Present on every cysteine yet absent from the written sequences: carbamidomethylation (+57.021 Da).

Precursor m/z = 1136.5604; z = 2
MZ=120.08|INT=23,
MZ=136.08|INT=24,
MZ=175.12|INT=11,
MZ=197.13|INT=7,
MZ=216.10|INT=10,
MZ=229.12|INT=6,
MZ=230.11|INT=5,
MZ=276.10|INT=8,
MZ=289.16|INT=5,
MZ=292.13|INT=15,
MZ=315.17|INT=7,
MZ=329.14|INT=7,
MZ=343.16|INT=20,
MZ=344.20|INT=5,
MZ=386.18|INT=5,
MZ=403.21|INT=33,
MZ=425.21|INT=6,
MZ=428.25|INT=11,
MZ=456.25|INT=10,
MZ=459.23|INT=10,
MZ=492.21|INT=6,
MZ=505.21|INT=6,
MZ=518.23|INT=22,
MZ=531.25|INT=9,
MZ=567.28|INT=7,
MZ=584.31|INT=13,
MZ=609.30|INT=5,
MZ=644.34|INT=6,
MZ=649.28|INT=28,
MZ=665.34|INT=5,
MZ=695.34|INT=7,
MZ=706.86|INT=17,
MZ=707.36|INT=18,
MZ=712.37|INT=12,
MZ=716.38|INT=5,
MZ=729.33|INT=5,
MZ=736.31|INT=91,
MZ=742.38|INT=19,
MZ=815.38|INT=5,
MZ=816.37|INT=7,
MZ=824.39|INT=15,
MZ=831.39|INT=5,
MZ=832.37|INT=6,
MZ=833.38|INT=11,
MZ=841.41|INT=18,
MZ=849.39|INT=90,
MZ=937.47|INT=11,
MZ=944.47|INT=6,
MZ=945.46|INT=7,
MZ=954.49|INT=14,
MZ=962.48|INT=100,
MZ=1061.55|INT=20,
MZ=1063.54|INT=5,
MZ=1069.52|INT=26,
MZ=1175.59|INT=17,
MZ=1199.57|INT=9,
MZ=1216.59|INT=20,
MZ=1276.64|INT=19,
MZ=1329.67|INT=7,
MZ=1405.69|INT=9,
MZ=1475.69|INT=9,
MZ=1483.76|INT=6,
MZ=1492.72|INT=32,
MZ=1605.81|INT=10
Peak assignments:
175.12	y1 +R
289.16	y2 +N
403.21	y3 +N
518.23	y4 +D
649.28	y5 +M
736.31	y6 +S
849.39	y7 +L
962.48	y8 +I
1061.55	y9 +V
1175.59	y10 +N
1276.64	y11 +T
216.10	b2 +SQ
315.17	b3 +V
712.37	b13^2
386.18	y3-17
831.39	y7-18
832.37	y7-17
944.47	y8-18
945.46	y8-17
230.11	int(QT)
428.25	int(TNVI)
Possible sequences:
1. SQVQTHISDTNVILSMDNNR (very strong, 99%)
PTMs: none
Explained intensity: 51%
Cleavages seen: 13 of 19
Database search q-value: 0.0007
Protein: Keratin, type II cytoskeletal 1b (KRT77, Q7Z794)
Taxon: Homo sapiens
Precursor neutral mass: 2271.106 Da
Peptide ends: one end was not made by the enzyme
Order not fixed by the main ion series: S1-Q2, Q4-D9

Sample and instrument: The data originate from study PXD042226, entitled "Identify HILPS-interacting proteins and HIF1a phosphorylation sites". Sample from Homo sapiens. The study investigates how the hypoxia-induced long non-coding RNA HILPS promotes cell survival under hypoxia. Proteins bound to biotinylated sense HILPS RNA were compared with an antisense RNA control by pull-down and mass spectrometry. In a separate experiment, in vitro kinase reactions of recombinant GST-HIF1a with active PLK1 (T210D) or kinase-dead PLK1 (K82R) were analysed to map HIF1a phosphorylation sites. Experimental condition: material: RNA pull-down eluate; treatment: bait: biotinylated sense HILPS RNA. enzyme=trypsin. Acquisition details: instrument Q Exactive, fragmentation HCD.